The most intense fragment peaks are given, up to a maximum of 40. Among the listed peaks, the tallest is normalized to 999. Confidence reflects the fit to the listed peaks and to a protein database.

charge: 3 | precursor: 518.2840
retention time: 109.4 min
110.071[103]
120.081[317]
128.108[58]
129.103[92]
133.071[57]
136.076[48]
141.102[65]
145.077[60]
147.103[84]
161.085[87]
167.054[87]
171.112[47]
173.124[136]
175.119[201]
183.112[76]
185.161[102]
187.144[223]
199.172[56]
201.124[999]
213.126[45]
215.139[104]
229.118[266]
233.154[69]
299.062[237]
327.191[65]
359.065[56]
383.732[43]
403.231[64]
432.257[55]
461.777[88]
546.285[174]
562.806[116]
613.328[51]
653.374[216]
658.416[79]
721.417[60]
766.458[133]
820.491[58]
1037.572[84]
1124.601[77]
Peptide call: DIVTSN[Deamidated]GVIHLIDR (confident)
Chemical formula: C67H113N19O23
Calculated mass: 1551.8257 Da
Mass error: +2.9 ppm
Matched intensity: 50%
Cleavages seen: 9 of 13
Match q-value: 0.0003
Measured neutral mass: 1551.830 Da
Annotation: 175.119 [y1 +R], 403.231 [y3 +ID], 653.374 [y5 +HL], 327.191 [y5++], 766.458 [y6 +I], 383.732 [y6++], 461.777 [y8++ +GV], 1037.572 [y9 +N[Deamidated]], 1124.601 [y10 +S], 562.806 [y10++], 613.328 [y11++ +T], 229.118 [b2 +DI], 201.124 [a2], 110.071 [imm. H]

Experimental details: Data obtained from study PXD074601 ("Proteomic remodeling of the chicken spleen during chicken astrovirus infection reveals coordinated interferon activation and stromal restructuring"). The sample under study is from Gallus gallus. Sample conditions: strain: specific-pathogen-free White Leghorn; material: spleen; time: 4 days post-infection. Proteins were subjected to digestion with trypsin. Data acquired on Q Exactive.